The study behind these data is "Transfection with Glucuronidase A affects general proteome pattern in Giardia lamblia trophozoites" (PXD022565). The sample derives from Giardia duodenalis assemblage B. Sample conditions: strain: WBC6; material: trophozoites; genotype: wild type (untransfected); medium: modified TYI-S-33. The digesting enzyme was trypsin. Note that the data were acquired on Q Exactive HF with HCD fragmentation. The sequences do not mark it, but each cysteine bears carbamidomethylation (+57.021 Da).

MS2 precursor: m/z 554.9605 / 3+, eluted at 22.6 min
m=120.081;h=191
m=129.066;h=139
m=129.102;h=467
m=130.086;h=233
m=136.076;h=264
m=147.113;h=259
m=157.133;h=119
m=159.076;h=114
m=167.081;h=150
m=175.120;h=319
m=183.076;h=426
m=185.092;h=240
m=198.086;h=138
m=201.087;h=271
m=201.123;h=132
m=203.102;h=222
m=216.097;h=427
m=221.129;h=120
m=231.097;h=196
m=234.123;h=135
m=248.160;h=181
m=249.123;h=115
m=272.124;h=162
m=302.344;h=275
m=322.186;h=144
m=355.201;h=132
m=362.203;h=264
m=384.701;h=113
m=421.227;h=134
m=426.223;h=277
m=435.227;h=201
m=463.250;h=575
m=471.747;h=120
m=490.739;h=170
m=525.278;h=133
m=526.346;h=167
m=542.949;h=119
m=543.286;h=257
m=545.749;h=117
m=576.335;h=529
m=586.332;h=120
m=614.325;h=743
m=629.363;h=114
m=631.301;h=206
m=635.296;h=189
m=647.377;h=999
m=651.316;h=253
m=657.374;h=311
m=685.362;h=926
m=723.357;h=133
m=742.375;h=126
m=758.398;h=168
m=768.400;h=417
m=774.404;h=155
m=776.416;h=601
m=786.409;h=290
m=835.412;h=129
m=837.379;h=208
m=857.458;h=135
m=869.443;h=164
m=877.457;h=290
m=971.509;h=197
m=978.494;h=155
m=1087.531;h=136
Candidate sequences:
  ERTVGAATTEALTNTK | low
  ERAVSAATTEALTNTK | low
Peak annotations, assuming the first:
| m/z | ion |
|---|---|
| 129.07 | internal GA |
| 129.10 | y1-H2O |
| 130.09 | y1-NH3 |
| 147.11 | y1 |
| 183.08 | internal EA-H2O |
| 185.09 | internal TT-H2O |
| 198.09 | internal TN-H2O |
| 201.09 | internal EA |
| 201.12 | internal TV |
| 203.10 | internal TT |
| 216.10 | internal TN |
| 231.10 | internal TE |
| 248.16 | y2 |
| 362.20 | y3 |
| 384.70 | b8-H2O++ |
| 435.23 | b9-H2O++ |
| 463.25 | y4 |
| 525.28 | y10++ |
| 543.29 | b5 |
| 576.34 | y5 |
| 586.33 | a6 |
| 614.33 | b6 |
| 629.36 | y6-H2O |
| 647.38 | y6 |
| 685.36 | b7 |
| 758.40 | y7-H2O |
| 768.40 | b8-H2O |
| 776.42 | y7 |
| 786.41 | b8 |
| 869.44 | b9-H2O |
| 877.46 | y8 |
| 1087.53 | b11 |